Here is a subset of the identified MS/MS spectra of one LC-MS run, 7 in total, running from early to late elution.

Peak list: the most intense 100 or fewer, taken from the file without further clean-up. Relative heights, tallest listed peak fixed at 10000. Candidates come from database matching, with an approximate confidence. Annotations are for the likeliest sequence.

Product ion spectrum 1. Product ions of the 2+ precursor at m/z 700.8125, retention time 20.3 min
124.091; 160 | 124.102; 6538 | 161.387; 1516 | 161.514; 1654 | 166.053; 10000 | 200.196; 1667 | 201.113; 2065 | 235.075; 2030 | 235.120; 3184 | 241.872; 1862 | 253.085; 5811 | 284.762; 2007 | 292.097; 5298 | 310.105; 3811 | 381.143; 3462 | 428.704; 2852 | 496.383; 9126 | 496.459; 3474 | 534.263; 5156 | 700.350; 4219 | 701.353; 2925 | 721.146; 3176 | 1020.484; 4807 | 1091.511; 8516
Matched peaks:
| m/z | ion |
|---|---|
| 166.053 | y1 |
| 235.075 | y2-H2O |
| 235.120 | b2 |
| 253.085 | y2 |
| 292.097 | y3-H2O |
| 310.105 | y3 |
| 381.143 | y4 |
| 534.263 | b5 |
| 1020.484 | b10 |
| 1091.511 | b11 |
Candidates, best first:
1) HPVAEPSSSQAGSM[Oxidation] 0.90

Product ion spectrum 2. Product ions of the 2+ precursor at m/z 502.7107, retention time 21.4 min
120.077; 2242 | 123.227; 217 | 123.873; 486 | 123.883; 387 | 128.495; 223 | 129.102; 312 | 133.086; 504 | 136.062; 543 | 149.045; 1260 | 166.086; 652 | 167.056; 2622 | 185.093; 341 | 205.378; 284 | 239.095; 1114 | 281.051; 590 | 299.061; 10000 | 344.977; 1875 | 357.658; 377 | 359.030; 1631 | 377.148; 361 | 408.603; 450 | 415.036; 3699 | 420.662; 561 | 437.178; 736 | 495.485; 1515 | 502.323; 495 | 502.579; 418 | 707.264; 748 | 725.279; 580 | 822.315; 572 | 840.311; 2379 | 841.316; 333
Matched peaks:
| m/z | ion |
|---|---|
| 166.086 | y1 |
| 185.093 | b2 |
| 377.148 | y3-NH3 |
| 437.178 | b4 |
| 707.264 | b7-H2O |
| 725.279 | b7 |
| 822.315 | b8-NH3 |
Candidates, best first:
1) SPDHSSNNF 0.90

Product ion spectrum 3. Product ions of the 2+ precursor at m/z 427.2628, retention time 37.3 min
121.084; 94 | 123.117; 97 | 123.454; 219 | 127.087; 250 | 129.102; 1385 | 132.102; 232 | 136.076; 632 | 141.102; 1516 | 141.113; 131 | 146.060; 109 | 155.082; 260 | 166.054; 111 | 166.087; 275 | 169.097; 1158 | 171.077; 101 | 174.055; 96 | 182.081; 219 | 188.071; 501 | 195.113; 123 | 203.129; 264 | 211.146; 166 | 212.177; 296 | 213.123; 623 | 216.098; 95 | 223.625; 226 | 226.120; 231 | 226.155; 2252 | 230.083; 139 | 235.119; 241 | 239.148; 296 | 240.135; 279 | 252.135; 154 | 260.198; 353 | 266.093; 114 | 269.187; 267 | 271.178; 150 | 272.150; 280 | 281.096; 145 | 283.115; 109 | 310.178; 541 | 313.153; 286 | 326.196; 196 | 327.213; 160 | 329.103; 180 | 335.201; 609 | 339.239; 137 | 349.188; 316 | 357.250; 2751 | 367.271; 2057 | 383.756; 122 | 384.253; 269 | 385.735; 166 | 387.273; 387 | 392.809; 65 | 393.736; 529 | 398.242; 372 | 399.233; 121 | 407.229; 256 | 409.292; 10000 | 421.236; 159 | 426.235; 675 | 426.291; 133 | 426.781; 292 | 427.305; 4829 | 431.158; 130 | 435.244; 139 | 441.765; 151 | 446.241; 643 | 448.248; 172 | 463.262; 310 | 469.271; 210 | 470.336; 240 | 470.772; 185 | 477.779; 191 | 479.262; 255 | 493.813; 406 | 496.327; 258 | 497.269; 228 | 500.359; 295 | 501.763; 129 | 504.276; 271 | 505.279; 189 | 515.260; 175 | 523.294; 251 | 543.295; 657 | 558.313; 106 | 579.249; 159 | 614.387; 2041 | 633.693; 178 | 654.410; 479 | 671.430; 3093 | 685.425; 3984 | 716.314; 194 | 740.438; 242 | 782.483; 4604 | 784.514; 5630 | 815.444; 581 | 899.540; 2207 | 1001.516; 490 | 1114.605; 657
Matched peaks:
| m/z | ion |
|---|---|
| 132.102 | y1 |
| 141.102 | a2 |
| 169.097 | b2 |
| 216.098 | int AGS |
| 226.120 | int PAG |
| 240.135 | b3 |
| 260.198 | y2 |
| 313.153 | int PAGS |
| 339.239 | y3-H2O |
| 357.250 | y3 |
| 426.235 | int PAGSL |
| 470.336 | y4 |
| 479.262 | b6-H2O |
| 497.269 | b6 |
| 614.387 | y6 |
| 685.425 | y7 |
| 782.483 | y8 |
Candidates, best first:
1) APAGSLPKI 0.99

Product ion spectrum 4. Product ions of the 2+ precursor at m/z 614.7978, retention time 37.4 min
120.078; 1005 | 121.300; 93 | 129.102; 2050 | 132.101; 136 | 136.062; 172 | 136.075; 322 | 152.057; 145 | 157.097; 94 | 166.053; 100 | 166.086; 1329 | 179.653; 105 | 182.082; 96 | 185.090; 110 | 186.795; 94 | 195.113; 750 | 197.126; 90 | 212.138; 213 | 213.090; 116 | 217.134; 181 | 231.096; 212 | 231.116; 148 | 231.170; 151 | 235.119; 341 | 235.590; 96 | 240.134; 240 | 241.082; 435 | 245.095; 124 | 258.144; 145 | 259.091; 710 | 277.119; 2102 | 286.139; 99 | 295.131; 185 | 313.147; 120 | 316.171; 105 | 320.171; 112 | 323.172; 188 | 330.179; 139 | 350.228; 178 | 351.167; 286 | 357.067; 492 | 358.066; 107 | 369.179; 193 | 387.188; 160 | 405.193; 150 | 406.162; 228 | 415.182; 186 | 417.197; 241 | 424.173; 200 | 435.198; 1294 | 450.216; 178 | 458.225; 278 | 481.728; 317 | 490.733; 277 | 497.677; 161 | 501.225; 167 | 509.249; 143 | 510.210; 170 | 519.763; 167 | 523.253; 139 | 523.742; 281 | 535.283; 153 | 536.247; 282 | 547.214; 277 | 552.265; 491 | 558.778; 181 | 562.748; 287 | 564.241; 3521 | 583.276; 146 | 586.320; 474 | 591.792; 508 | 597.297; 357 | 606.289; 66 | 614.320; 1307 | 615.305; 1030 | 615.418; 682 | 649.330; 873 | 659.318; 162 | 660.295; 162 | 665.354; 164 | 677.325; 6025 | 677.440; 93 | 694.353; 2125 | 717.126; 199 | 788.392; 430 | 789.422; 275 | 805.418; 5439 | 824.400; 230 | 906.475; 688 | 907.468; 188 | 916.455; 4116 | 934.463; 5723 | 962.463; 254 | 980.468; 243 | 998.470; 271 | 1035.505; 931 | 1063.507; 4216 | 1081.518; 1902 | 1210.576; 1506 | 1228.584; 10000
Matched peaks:
| m/z | ion |
|---|---|
| 120.078 | imm F |
| 136.075 | imm Y |
| 166.086 | y1 |
| 231.096 | int EE-CO |
| 240.134 | int KE-H2O |
| 241.082 | int EE-H2O |
| 258.144 | int KE |
| 259.091 | int EE |
| 277.119 | y2-H2O |
| 295.131 | y2 |
| 320.171 | b2 |
| 369.179 | int KEE-H2O |
| 387.188 | int KEE |
| 406.162 | y3-H2O |
| 424.173 | y3 |
| 435.198 | b3 |
| 523.253 | b8-H2O^2 |
| 523.742 | b8-NH3^2 |
| 536.247 | a4 |
| 547.214 | b4-NH3 |
| 552.265 | y4 |
| 564.241 | b4 |
| 606.289 | parent-NH3^2 |
| 649.330 | a5 |
| 659.318 | b5-H2O |
| 660.295 | b5-NH3 |
| 665.354 | y5 |
| 677.325 | b5 |
| 788.392 | b6-NH3 |
| 805.418 | b6 |
| 916.455 | b7-H2O |
| 934.463 | b7 |
| 1035.505 | a8 |
| 1063.507 | b8 |
| 1228.584 | parent |
Candidates, best first:
1) RYDEIKEEF 0.99

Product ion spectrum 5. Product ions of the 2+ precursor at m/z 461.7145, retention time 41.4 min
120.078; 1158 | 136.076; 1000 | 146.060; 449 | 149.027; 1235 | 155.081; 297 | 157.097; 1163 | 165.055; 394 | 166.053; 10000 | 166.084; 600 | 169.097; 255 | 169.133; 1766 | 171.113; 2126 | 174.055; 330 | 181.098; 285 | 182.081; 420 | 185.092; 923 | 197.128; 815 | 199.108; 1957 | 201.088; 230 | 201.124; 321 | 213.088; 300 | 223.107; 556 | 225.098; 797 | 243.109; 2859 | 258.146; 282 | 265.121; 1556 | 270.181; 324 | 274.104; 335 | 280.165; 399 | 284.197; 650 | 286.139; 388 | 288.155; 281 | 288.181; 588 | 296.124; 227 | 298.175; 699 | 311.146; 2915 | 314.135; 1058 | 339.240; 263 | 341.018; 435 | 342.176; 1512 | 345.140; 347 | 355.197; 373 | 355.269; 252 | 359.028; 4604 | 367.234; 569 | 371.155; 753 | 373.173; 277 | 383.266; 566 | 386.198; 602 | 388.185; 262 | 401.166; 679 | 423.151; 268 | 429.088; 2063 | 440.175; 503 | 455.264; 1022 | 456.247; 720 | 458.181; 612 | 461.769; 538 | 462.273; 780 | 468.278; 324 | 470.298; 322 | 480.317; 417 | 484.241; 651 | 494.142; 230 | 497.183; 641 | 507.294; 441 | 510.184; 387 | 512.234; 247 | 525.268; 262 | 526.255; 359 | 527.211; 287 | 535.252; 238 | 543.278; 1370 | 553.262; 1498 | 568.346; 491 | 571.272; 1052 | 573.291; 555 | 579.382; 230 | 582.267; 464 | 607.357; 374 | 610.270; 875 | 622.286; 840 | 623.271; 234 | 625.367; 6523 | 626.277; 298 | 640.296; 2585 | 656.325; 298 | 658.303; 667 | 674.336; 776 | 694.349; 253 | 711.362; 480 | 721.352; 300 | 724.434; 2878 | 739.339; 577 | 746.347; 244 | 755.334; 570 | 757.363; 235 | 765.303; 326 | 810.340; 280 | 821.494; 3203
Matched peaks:
| m/z | ion |
|---|---|
| 157.097 | a2 |
| 166.053 | y1 |
| 185.092 | b2 |
| 201.124 | y2-CH4SO |
| 258.146 | a3 |
| 265.121 | y2 |
| 274.104 | int TDG |
| 286.139 | b3 |
| 288.155 | y3-CH4SO |
| 296.124 | int PTD-H2O |
| 314.135 | int PTD |
| 371.155 | int PTDG |
| 373.173 | a4 |
| 401.166 | b4 |
| 440.175 | b5-H2O |
| 484.241 | int PTDGL |
| 543.278 | a6 |
| 553.262 | b6-H2O |
| 571.272 | b6 |
| 573.291 | y6-CH4SO |
| 640.296 | b7-H2O |
| 658.303 | b7 |
| 674.336 | y7-CH4SO |
Candidates, best first:
1) SPTDGLSVM[Oxidation] 0.99
Looks chimeric with: TPVGLIVSH (2+, m/z 461.77): b2 199.108, y2 243.109, b3 298.175, y3 342.176, b4 355.197, y4 455.264, b5 468.278, y5 568.346, y6 625.367, y7 724.434

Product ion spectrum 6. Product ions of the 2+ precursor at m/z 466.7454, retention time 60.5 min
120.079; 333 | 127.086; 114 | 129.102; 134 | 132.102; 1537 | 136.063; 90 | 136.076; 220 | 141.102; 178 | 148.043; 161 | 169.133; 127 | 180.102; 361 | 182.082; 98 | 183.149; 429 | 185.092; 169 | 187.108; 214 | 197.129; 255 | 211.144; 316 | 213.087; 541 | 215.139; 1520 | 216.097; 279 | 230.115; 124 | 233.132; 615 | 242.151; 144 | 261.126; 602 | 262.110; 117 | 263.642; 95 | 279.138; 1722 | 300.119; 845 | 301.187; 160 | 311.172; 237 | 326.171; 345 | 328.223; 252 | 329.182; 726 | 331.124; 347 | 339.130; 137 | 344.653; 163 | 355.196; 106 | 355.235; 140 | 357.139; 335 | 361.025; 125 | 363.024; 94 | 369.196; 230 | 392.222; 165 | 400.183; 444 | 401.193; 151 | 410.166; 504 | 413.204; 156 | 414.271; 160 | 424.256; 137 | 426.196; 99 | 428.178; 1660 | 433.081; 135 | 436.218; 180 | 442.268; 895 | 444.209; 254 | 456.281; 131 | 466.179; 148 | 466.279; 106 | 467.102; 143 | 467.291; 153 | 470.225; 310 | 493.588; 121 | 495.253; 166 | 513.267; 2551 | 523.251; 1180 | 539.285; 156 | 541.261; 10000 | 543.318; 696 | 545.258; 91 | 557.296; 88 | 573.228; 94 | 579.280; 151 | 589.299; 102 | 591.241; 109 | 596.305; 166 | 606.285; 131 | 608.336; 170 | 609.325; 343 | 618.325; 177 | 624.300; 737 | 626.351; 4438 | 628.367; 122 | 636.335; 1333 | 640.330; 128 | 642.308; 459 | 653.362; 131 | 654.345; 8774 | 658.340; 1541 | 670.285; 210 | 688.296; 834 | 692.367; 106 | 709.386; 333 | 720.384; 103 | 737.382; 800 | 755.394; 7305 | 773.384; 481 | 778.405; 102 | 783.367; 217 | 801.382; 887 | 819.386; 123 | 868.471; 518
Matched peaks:
| m/z | ion |
|---|---|
| 132.102 | y1 |
| 183.149 | a2 |
| 185.092 | int PD-CO |
| 211.144 | b2 |
| 213.087 | int PD |
| 215.139 | y2-CH4SO |
| 216.097 | int SGA |
| 242.151 | int GAL |
| 261.126 | y2-H2O |
| 279.138 | y2 |
| 300.119 | int PDS |
| 326.171 | b3 |
| 328.223 | y3-CH4SO |
| 329.182 | int SGAL |
| 331.124 | int DSGA |
| 357.139 | int PDSG |
| 392.222 | y3 |
| 413.204 | b4 |
| 428.178 | int PDSGA |
| 456.281 | y5-CH4SO |
| 470.225 | b5 |
| 513.267 | a6 |
| 523.251 | b6-H2O |
| 541.261 | b6 |
| 543.318 | y6-CH4SO |
| 589.299 | y6-H2O |
| 626.351 | a7 |
| 636.335 | b7-H2O |
| 654.345 | b7 |
| 658.340 | y7-CH4SO |
| 737.382 | b8-CH4SO |
| 755.394 | y8-CH4SO |
| 773.384 | a8 |
| 783.367 | b8-H2O |
| 801.382 | b8 |
| 819.386 | y8 |
Candidates, best first:
1) LPDSGALM[Oxidation]L 0.98

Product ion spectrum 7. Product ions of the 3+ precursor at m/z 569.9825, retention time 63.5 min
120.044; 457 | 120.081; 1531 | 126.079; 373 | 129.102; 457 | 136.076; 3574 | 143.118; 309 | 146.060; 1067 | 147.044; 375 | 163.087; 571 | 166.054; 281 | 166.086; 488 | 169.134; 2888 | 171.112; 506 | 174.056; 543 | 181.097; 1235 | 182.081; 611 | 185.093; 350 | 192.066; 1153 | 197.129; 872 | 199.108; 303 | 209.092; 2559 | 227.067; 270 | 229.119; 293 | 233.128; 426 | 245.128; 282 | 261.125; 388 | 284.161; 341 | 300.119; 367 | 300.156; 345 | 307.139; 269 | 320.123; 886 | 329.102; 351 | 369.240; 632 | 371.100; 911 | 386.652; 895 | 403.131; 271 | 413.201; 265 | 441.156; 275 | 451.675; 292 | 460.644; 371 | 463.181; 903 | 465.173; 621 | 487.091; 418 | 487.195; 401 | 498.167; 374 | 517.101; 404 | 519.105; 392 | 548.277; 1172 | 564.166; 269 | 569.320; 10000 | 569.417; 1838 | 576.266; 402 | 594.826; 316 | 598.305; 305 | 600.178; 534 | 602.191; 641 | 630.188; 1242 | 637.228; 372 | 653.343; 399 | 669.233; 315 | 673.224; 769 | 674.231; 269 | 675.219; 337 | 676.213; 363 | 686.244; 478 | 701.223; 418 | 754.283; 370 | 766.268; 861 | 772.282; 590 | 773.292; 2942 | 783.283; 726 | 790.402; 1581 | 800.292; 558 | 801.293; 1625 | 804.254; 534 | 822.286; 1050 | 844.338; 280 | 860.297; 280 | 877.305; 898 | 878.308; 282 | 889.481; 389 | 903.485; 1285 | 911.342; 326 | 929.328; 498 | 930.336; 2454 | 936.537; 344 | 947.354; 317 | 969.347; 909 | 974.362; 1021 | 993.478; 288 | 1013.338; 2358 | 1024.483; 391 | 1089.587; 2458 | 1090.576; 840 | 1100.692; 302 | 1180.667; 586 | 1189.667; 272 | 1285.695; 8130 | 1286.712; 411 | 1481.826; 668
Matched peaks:
| m/z | ion |
|---|---|
| 120.081 | imm F |
| 199.108 | a2 |
| 209.092 | b2-H2O |
| 284.161 | int PVS |
| 594.826 | y10^2 |
| 653.343 | y5 |
| 790.402 | y6 |
| 903.485 | y7 |
| 1089.587 | y9 |
| 1285.695 | y11 |
| 1481.826 | y13 |
Candidates, best first:
1) EPPVPVSVLHRFPFS 0.99

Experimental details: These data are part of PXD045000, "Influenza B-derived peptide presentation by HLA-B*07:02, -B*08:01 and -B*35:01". Origin (species): Homo sapiens. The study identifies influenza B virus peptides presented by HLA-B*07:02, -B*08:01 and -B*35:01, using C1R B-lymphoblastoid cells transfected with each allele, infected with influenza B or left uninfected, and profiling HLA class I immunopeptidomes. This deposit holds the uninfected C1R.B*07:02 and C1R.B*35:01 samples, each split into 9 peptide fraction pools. Recorded for this sample: strain: C1R.B*35:01; material: B-lymphoblastoid cells; genotype: transfected with HLA-B*35:01; treatment: uninfected; extract: HLA class I peptides immunopurified with W6/32 antibody; fraction: pool 6. No protease digestion was performed before the peptides were measured. The peptides were measured on Q Exactive.